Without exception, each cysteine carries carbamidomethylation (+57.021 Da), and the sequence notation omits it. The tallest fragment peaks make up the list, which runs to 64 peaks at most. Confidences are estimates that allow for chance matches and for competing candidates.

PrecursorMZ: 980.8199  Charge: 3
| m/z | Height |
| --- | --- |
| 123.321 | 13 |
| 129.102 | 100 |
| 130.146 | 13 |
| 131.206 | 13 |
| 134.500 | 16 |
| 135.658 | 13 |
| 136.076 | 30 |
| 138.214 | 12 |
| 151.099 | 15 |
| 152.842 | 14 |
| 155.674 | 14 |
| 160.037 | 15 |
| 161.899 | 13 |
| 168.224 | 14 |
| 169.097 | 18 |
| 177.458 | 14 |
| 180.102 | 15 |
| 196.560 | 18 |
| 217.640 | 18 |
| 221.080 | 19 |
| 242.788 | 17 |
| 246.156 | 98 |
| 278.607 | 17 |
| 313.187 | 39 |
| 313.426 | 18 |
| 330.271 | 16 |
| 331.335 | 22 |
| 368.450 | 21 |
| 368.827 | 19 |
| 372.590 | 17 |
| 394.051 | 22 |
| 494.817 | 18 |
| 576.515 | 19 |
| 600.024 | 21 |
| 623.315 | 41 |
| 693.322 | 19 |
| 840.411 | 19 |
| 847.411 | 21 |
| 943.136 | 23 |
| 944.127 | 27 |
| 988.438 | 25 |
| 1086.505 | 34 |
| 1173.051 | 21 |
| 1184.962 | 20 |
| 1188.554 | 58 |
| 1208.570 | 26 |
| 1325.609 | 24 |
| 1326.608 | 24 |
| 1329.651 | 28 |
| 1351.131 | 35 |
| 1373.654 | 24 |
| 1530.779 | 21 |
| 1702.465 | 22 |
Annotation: 246.16 y2 +AR; 623.32 y5 +YVD; 988.44 y8 +SYD; 1188.55 y10 +TV; 1325.61 y11 +H; 847.41 y15++; 136.08 Y immonium; 1326.61 y11 iso1
Shortlist:
1) IKGVEATANFDTGPLTHTVSYDYVDAR (low, 60%)
2) another sequence or form (low, 40%)
Observed mass: 2939.438 Da

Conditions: The biological material was derived from Escherichia coli. Conditions of this sample: run type: fraction series; strain: K12; material: cells; treatment: photo-leucine labelling and in-cell UV crosslinking; dose: 0.75 mM photo-leucine; time: 22 h growth; medium: M9 minimal medium with 0.2% glucose; extract: membrane fraction, crosslinked peptides enriched by SCX and SEC; fraction: SCX18_SEC6. Digest: trypsin. Instrument: Orbitrap Fusion Lumos.